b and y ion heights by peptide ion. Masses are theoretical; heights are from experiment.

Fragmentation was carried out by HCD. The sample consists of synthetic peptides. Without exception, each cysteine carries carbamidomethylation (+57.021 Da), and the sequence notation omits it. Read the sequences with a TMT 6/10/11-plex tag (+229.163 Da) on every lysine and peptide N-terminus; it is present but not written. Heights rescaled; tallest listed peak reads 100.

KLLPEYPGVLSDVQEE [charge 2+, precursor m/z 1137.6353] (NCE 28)
m/z 148.06 (I 4) y1
m/z 277.10 (I 3) y2
m/z 405.16 (I 15) y3
m/z 504.23 (I 4) y4
m/z 587.43 (I 9) b1
m/z 678.92 (I 8) b8++
m/z 700.51 (I 12) b2
m/z 706.29 (I 3) y6
m/z 728.45 (I 40) b9++
m/z 784.99 (I 49) b10++
m/z 813.60 (I 73) b3
m/z 819.37 (I 7) y7
m/z 828.51 (I 16) b11++
m/z 886.02 (I 100) b12++
m/z 935.56 (I 56) b13++
m/z 999.59 (I 55) b14++
m/z 1039.69 (I 22) b5
m/z 1064.11 (I 49) b15++
m/z 1072.52 (I 41) y10
m/z 1202.75 (I 61) b6
m/z 1235.58 (I 9) y11
m/z 1455.90 (I 18) b9
m/z 1461.67 (I 15) y13
m/z 1568.98 (I 10) b10
m/z 1656.01 (I 3) b11
m/z 1771.04 (I 3) b12
m/z 1870.11 (I 4) b13

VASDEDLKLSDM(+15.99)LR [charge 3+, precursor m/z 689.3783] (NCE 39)
m/z 175.12 (I 35) y1
m/z 288.20 (I 9) y2
m/z 329.24 (I 29) b1
m/z 400.28 (I 14) b2
m/z 435.24 (I 9) y3
m/z 487.31 (I 4) b3
m/z 602.33 (I 23) b4
m/z 610.87 (I 8) y8++
m/z 658.88 (I 21) b8++
m/z 668.38 (I 100) y9++
m/z 715.42 (I 7) b9++
m/z 731.38 (I 5) b5
m/z 732.90 (I 2) y10++
m/z 758.93 (I 4) b10++
m/z 816.45 (I 29) b11++
m/z 846.40 (I 24) b6
m/z 889.97 (I 1) b12++
m/z 946.51 (I 1) b13++
m/z 959.49 (I 2) b7

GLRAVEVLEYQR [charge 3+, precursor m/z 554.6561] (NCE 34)
m/z 175.12 (I 41) y1
m/z 278.69 (I 23) b3++
m/z 314.21 (I 5) b4++
m/z 428.27 (I 36) b6++
m/z 466.24 (I 32) y3
m/z 477.80 (I 23) b7++
m/z 534.34 (I 32) b8++
m/z 595.28 (I 18) y4
m/z 598.86 (I 100) b9++
m/z 680.40 (I 18) b10++
m/z 708.37 (I 18) y5
m/z 744.42 (I 14) b11++
m/z 807.44 (I 14) y6
m/z 936.48 (I 9) y7

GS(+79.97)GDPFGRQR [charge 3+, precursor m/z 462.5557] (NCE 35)
m/z 175.12 (I 3) y1
m/z 332.19 (I 1) y5++
m/z 380.71 (I 100) y6++
m/z 516.30 (I 1) y4
m/z 626.24 (I 7) b4

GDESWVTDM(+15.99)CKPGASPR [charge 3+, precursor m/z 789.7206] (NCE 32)
m/z 175.12 (I 18) y1
m/z 272.17 (I 25) y2
m/z 287.19 (I 4) b1
m/z 359.20 (I 16) y3
m/z 402.22 (I 61) b2
m/z 430.24 (I 3) y4
m/z 471.29 (I 15) y7++
m/z 531.26 (I 25) b3
m/z 551.31 (I 15) y8++
m/z 584.32 (I 81) y6
m/z 618.29 (I 27) b4
m/z 624.82 (I 100) y9++
m/z 682.34 (I 4) y10++
m/z 732.86 (I 9) y11++
m/z 782.39 (I 6) y12++
m/z 804.37 (I 43) b5
m/z 892.42 (I 30) b11++
m/z 903.44 (I 25) b6
m/z 918.95 (I 9) y14++
m/z 941.57 (I 4) y7
m/z 983.47 (I 9) y15++
m/z 1004.49 (I 4) b7
m/z 1004.98 (I 9) b14++
m/z 1048.50 (I 9) b15++
m/z 1097.02 (I 4) b16++
m/z 1101.60 (I 3) y8
m/z 1119.52 (I 69) b8